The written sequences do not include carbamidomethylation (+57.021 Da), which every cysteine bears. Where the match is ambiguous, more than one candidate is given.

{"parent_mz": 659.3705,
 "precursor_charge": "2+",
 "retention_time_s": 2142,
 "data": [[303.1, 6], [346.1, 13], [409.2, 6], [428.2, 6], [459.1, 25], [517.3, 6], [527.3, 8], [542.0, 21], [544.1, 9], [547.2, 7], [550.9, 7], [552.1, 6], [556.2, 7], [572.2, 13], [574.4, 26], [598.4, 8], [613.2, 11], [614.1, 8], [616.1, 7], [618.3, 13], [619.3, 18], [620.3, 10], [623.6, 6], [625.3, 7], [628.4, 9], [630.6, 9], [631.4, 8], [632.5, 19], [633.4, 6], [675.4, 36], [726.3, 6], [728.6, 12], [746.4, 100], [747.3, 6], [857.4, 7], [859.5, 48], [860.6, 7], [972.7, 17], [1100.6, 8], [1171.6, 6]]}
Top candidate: GCQLIATGTLRK, probability 99%
Calculated mass: 1316.7235 Da
Error: +2.3 ppm
Intensity explained: 64%
Backbone bonds with an ion: 9 of 11
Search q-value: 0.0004
Measured neutral mass: 1316.726 Da
Residues whose order the peaks leave open: G1-C2, T9-L10
Peak identities:
303.1	y(2)+
346.1	b(3)+
459.1	b(4)+
517.3	y(4)+
542.0	y(10)-H2O++
550.9	y(10)++
572.2	b(5)+
574.4	y(5)+
625.3	b(6)-H2O+
675.4	y(6)+
726.3	b(7)-H2O+
746.4	y(7)+
747.3	y(7)+ isotope
859.5	y(8)+
860.6	y(8)+ isotope
972.7	y(9)+
1100.6	y(10)+
1171.6	b(11)+

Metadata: Organisms in this study: Mus musculus and Rattus norvegicus. Enzyme used for proteolysis: trypsin. Fragmented using CID. The fragment scans are low resolution (about ±0.5 m/z).